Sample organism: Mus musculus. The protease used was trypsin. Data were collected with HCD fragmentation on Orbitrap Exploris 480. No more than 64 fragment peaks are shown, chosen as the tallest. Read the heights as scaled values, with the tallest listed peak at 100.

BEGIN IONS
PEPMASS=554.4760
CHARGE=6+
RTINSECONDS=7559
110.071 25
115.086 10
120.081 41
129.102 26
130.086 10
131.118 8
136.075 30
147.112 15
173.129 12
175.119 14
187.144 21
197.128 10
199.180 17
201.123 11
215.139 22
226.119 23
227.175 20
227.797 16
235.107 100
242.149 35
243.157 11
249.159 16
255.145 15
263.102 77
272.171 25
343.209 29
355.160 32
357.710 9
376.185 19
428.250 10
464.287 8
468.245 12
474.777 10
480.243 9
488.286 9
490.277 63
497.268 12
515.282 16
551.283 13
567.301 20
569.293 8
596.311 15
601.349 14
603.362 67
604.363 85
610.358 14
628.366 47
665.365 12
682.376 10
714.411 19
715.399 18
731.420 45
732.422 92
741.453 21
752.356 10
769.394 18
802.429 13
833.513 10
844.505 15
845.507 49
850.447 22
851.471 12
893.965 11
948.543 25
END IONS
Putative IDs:
* KGELSIIPQEITLLSPC[Carbamidomethyl]LHMLPHLHFGLK (0.90)
Molecular formula: C153H249N39O39S2; Protein match: Lysine--tRNA ligase (Kars1, Q99MN1); Organism: Mus musculus; Residues the ladder does not order: K1-L4, P8-L14, P16-L18, H19-L21, P22-L24, F26-L28
Interpreted peaks: 147.112 (y1+), 464.287 (y4+), 601.349 (y5+), 201.123 (y5+++), 948.543 (y8+), 474.777 (y8++), 665.365 (y11++), 850.447 (y14++), 567.301 (y14+++), 893.965 (y15++), 596.311 (y15+++), 428.250 (b4+), 515.282 (b5+), 628.366 (b6+), 741.453 (b7+), 129.102 (y1-H2O+), 130.086 (y1-NH3+), 497.268 (b5-H2O+), 610.358 (b6-H2O+), 355.160 (internal PQE), 468.245 (internal IPQE), 569.293 (internal PQEIT), 682.376 (internal PQEITL), 752.356 (internal PC[Carbamidomethyl]LHML), 110.071 (imm(H)), 120.081 (imm(F))
Likely interfering peptide: DFLQLFAPR [z=2] - 175.119 (y1+), 263.102 (b2+), 272.171 (y2+), 343.209 (y3+), 376.185 (b3+), 490.277 (y4+), 603.362 (y5+), 731.420 (y6+), 844.505 (y7+)